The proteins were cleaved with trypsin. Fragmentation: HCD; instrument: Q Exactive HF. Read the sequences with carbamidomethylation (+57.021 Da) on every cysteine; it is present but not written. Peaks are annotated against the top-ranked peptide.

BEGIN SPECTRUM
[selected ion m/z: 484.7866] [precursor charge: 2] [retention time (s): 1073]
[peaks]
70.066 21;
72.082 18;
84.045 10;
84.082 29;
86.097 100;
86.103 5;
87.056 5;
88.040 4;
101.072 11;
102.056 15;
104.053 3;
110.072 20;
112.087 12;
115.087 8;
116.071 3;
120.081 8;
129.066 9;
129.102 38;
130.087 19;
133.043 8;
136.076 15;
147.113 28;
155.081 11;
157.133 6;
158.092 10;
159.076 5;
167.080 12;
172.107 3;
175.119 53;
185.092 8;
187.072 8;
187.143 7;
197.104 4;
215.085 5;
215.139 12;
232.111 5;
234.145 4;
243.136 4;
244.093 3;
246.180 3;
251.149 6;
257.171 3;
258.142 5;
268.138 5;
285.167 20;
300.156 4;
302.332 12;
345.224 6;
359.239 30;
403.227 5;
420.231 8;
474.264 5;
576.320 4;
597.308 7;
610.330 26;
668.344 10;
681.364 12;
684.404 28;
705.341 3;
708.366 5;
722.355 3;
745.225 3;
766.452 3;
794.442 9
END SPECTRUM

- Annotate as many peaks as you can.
  86.097 [L/I immonium], 175.119 [y1], 359.239 [y3], 684.404 [y6], 610.330 [b6], 70.066 [P immonium], 285.167 [b3], 112.087 [R-NH3 immonium], 681.364 [b7], 101.072 [a2], 158.092 [y1-NH3], 794.442 [b8], 129.066 [b2], 187.072 [internal DA], 268.138 [b3-NH3], 159.076 [internal DA-CO], 474.264 [y4], 88.040 [D immonium], 300.156 [internal IDA], 257.171 [a3], 766.452 [a8]

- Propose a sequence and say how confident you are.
  AGRPIDAIR
Reliability: confident

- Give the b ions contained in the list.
  b2, b3, b6, b7 and b8.

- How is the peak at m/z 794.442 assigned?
  m/z 794.442 corresponds to b8, i.e. the first 8 residues (AGRPIDAI), charge 1+.